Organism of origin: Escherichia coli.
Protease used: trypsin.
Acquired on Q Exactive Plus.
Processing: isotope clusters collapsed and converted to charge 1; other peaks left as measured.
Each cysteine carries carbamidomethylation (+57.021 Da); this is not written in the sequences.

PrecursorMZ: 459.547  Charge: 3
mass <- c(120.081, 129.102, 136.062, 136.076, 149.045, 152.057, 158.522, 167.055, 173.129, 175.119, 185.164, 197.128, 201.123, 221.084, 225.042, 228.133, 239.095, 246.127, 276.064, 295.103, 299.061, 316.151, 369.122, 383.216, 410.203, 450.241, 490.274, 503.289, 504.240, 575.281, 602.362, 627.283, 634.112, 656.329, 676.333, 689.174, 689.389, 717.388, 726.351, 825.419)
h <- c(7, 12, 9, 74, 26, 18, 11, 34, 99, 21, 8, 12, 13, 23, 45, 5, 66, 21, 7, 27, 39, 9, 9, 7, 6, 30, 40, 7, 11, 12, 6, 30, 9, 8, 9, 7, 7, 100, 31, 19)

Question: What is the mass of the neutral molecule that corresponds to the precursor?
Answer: A neutral mass of 1375.619 Da follows from (m/z − 1.00728) × 3.

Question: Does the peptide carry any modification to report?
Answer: No, none.

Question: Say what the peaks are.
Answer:
* 136.076 = Imm-Y
* 175.119 = y(1)
* 383.216 = y(3)
* 627.283 = y(5)
* 726.351 = y(6)
* 825.419 = y(7)

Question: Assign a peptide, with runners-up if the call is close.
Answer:
1) YDCIVVDEAHR (0.99)

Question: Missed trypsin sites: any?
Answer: No site was missed.